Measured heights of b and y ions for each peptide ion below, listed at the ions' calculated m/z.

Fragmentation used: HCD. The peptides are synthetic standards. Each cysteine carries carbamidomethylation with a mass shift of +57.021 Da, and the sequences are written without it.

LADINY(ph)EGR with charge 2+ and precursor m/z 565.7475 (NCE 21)
175.119 40 y1
185.128 460 b2
232.140 90 y2
300.155 519 b3
359.631 20 y5^2+
361.183 130 y3
413.239 190 b4
416.173 50 y6^2+
473.687 470 y7^2+
509.206 260 y8^2+
527.282 80 b5
604.213 250 y4
718.256 969 y5
770.312 40 b6
831.340 360 y6
899.355 50 b7
946.367 999 y7
956.376 10 b8
1017.404 200 y8

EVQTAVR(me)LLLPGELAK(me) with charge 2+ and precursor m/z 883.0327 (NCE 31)
161.128 360 y1
232.166 310 y2
345.250 440 y3
529.262 30 b5
569.353 40 b10^2+
628.366 939 y6
710.912 30 b13^2+
741.451 280 y7
768.977 100 y14^2+
798.447 30 b7
818.511 310 y15^2+
854.535 170 y8
967.619 200 y9
1024.615 190 b9
1137.699 999 b10
1291.773 40 b12
1420.816 360 b13
1533.900 170 b14
1604.937 300 b15

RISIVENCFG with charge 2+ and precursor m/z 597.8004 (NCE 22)
223.108 569 y2
270.192 50 b2
349.713 20 b6^2+
357.224 30 b3
383.138 190 y3
406.735 170 b7^2+
470.309 220 b4
486.750 819 b8^2+
497.181 140 y4
560.284 200 b9^2+
569.377 539 b5
626.224 150 y5
698.420 380 b6
725.292 100 y6
812.462 320 b7
838.376 20 y7
925.408 20 y8
972.493 999 b8

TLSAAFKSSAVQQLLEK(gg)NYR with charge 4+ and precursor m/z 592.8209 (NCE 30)
175.119 110 y1
215.139 799 b2
302.171 80 b3
338.182 120 y2
347.685 40 y4^2+
373.208 10 b4
412.206 60 y5^2+
444.245 20 b5
452.225 270 y3
468.749 270 y6^2+
482.759 20 b10^2+
525.291 130 y7^2+
532.293 40 b11^2+
589.320 70 y8^2+
591.314 20 b6
593.323 160 y14^3+
596.322 70 b12^2+
642.346 60 y15^3+
653.349 90 y9^2+
660.351 70 b13^2+
666.025 90 y16^3+
689.704 80 y17^3+
694.363 480 y4
702.883 50 y10^2+
718.715 589 y18^3+
738.402 30 y11^2+
756.410 60 y19^3+
781.918 40 y12^2+
823.406 929 y5
825.434 120 y13^2+
889.481 130 y14^2+
936.490 999 y6
963.016 70 y15^2+
964.510 50 b10
998.534 70 y16^2+
1049.574 390 y7
1063.578 30 b11
1177.632 220 y8
1191.637 20 b12
1305.691 50 y9

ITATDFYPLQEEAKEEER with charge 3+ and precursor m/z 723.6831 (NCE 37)
175.119 230 y1
215.139 400 b2
286.176 20 b3
304.162 380 y2
381.193 20 y6^2+
387.224 10 b4
433.204 190 y3
510.236 20 y8^2+
562.247 210 y4
574.265 160 y9^2+
630.807 170 y10^2+
649.319 10 b6
679.333 869 y11^2+
690.342 180 y5
760.865 180 y12^2+
761.379 460 y6
834.399 20 y13^2+
890.421 280 y7
891.913 10 y14^2+
942.437 20 y15^2+
1019.464 360 y8
1147.523 290 y9
1260.607 190 y10
1357.659 999 y11
1520.723 100 y12

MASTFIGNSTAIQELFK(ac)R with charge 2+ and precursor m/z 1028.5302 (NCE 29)
175.119 140 y1
203.085 90 b2
290.117 40 b3
345.224 80 y2
492.293 220 y3
538.233 160 b5
605.377 170 y4
734.420 140 y5
862.478 320 y6
975.562 280 y7
1046.599 190 y8
1147.647 220 y9
1234.679 200 y10
1348.722 160 y11
1405.743 999 y12
1518.828 280 y13
1665.896 50 y14

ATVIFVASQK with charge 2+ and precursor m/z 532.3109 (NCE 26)
147.113 20 y1
173.092 150 b2
272.160 150 b3
275.171 20 y2
340.192 10 y6^2+
362.203 140 y3
385.245 110 b4
396.734 30 y7^2+
433.241 160 y4
446.269 40 y8^2+
496.792 10 y9^2+
532.309 410 y5
631.381 20 b6
679.377 999 y6
792.461 729 y7
891.530 320 y8
992.578 10 y9

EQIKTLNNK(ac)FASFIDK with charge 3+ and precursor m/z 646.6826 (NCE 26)
147.113 80 y1
258.108 130 b2
262.140 140 y2
371.193 30 b3
375.224 80 y3
414.219 60 y7^2+
499.287 60 b4
522.292 90 y4
556.309 170 b9^2+
609.324 360 y5
613.314 20 y10^2+
680.361 739 y6
784.428 160 y13^2+
827.430 999 y7
840.970 220 y14^2+
941.505 310 b8
997.535 110 y8
1111.578 60 y9

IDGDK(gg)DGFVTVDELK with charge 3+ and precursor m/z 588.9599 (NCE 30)
147.113 60 y1
229.118 160 b2
260.197 130 y2
286.140 10 b3
352.695 40 y6^2+
389.239 60 y3
401.167 20 b4
402.229 30 y7^2+
481.714 20 b8^2+
504.266 260 y4
603.335 280 y5
643.305 30 b5
682.856 40 y11^2+
704.383 999 y6
740.370 30 y12^2+
758.332 40 b6
768.881 80 y13^2+
803.451 350 y7
815.353 60 b7
826.394 110 y14^2+
950.519 40 y8
962.421 270 b8
1007.541 110 y9
1061.490 40 b9
1122.568 80 y10
1162.537 10 b10

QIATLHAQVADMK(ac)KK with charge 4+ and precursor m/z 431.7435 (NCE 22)
147.113 20 y1
242.150 30 b2
288.681 130 y4^2+
399.885 110 y10^3+
431.247 809 y7^2+
432.240 999 b8^2+
437.580 330 y11^3+
471.262 340 y12^3+
494.941 759 y13^3+
495.276 549 y8^2+
530.795 120 y9^2+
599.324 120 y10^2+
655.866 40 y11^2+
691.381 90 y5

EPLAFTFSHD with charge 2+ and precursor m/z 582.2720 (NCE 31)
227.103 50 b2
271.104 719 y2
340.187 70 b3
358.136 579 y3
377.164 30 y6^2+
411.224 60 b4
469.224 40 y8^2+
505.204 400 y4
517.751 110 y9^2+
606.252 999 y5
753.320 999 y6
824.357 669 y7
937.441 260 y8

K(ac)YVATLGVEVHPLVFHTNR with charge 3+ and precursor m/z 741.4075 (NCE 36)
175.119 150 y1
334.176 330 b2
390.210 80 y3
433.245 210 b3
492.275 40 y8^2+
527.268 40 y4
551.811 90 b10^2+
560.804 40 y9^2+
674.337 140 y5
752.905 40 y13^2+
773.405 110 y6
809.447 40 y14^2+
859.970 40 y15^2+
886.489 50 y7
895.489 50 y16^2+
983.542 999 y8
1120.601 280 y9
1219.669 90 y10
1348.712 140 y11
1504.802 80 y13

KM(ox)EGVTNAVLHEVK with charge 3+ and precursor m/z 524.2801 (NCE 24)
147.113 143 y1
246.181 428 y2
313.187 143 y5^2+
362.721 285 y6^2+
388.684 143 b7^2+
398.240 143 y7^2+
424.203 571 b8^2+
455.261 143 y8^2+
505.785 143 y9^2+
512.283 571 y4
561.270 285 b5
625.367 999 y5
663.330 571 b12^2+
712.864 285 b13^2+
721.869 428 y13^2+
724.435 428 y6
776.361 285 b7
795.472 143 y7
847.398 428 b8